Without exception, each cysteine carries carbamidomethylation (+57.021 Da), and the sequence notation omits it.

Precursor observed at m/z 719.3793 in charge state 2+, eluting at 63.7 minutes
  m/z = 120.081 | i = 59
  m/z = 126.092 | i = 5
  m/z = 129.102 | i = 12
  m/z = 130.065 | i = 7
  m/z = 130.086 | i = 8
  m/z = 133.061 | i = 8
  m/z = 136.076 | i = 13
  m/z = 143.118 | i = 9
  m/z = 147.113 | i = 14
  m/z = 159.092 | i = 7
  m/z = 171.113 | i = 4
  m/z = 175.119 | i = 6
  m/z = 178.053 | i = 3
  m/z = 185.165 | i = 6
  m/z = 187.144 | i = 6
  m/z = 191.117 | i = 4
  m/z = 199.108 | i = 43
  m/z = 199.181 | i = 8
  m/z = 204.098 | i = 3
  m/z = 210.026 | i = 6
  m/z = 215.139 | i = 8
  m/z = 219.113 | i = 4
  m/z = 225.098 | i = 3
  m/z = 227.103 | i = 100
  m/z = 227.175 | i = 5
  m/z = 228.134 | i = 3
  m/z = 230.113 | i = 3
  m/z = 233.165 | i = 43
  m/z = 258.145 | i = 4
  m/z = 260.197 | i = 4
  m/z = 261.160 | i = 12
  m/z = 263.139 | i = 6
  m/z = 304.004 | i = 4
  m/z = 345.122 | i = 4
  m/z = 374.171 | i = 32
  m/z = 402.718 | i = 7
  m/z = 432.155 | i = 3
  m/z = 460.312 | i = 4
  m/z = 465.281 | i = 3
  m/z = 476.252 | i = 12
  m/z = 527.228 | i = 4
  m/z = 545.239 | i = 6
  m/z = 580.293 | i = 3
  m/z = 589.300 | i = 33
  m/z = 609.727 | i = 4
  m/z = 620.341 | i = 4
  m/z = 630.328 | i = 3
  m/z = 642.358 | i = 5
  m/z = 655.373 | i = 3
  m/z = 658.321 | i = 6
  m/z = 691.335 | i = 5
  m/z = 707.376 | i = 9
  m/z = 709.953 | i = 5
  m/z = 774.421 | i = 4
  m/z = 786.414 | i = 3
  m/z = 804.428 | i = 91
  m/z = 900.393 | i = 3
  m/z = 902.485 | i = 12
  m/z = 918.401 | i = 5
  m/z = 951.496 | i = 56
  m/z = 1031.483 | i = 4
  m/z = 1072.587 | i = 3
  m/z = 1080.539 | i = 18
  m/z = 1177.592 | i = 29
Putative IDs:
  FLPEFPSCSLLK [99%]
Formula: C68H104N14O18S | Monoisotopic mass: 1436.7374 Da | Mass error: +4.6 ppm | Explained intensity: 77% | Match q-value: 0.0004 | Species: Homo sapiens | Order not shown by the fragments: F1-L2, S9-L10
Assigned peaks: 147.113 y1; 260.197 y2; 460.312 y4; 620.341 y5; 707.376 y6; 804.428 y7; 402.718 y7++; 951.496 y8; 476.252 y8++; 1080.539 y9; 1177.592 y10; 589.300 y10++; 261.160 b2; 129.102 y1-H2O; 130.086 y1-NH3; 786.414 y7-H2O; 580.293 y10-H2O++; 233.165 a2; 199.108 int(PE-CO); 199.181 int(LL-CO); 227.103 int(PE); 227.175 int(LL); 345.122 int(PSC); 374.171 int(PEF); 432.155 int(PSCS); 545.239 int(PSCSL); 658.321 int(PSCSLL); 120.081 imm. F

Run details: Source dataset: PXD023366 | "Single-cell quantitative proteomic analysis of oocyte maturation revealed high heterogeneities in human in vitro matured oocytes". In terms of species, the sample is from Homo sapiens. Conditions of this sample: material: oocyte (single cell); time: metaphase II; treatment: in vivo maturation. Digestion was done with trypsin. Acquisition details: instrument Q Exactive HF, fragmentation HCD.